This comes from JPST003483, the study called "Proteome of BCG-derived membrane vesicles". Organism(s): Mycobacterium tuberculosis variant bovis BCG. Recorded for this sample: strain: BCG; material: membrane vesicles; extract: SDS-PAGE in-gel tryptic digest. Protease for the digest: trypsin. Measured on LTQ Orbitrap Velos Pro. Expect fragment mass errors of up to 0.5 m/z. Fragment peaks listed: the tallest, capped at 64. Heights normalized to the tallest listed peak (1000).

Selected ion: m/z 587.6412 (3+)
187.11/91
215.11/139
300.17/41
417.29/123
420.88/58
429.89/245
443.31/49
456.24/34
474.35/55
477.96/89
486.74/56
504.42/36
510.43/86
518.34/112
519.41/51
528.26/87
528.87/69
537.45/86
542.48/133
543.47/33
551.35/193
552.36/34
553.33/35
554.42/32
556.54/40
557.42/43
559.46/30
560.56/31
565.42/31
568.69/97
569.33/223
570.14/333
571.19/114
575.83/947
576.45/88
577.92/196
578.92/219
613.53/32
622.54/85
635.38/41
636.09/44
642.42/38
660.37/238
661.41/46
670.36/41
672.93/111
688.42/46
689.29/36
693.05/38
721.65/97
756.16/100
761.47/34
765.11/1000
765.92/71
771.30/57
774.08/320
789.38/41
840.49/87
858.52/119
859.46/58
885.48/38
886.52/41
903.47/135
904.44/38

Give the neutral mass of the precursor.
It is 1759.902 Da, since (m/z − 1.00728) × 3 gives that value.

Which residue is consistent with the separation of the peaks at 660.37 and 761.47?
The residue matching the gap of 101.10 is threonine (T), residue mass 101.05.

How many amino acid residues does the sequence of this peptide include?
18 residues.

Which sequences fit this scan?
TLSGDLTTNPTAATGNVK, 0.99

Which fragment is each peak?
y16-H2O++ 765.11
y16++ 774.08
y9++ 429.89
y7 660.37
b6-H2O 569.33
b12-H2O++ 577.92
b11++ 551.35
b2 215.11
b9 903.47
b11-H2O++ 542.48
y4 417.29
y9 858.52
y5 518.34
b14++ 672.93
a2 187.11
y10-H2O++ 477.96
y9-H2O 840.49
y11-H2O++ 528.26
y11++ 537.45
b13++ 622.54
y9 iso1 859.46
y10++ 486.74
b5 474.35
y5 iso1 519.41
y7 iso1 661.41
b7 688.42
b8 789.38
b7-H2O 670.36
b9 iso1 904.44
b9-H2O 885.48
y7-H2O 642.42
y8 761.47
b5-H2O 456.24

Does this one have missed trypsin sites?
Count: 0.

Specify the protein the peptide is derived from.
Lipoarabinomannan carrier protein LprG (lprG, P9WK45), residues 75 to 92.

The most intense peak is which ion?
The peak at m/z 765.11 is the ion y16-H2O++, which here means the last 16 residues (SGDLTTNPTAATGNVK), charge 2+ after loss of water.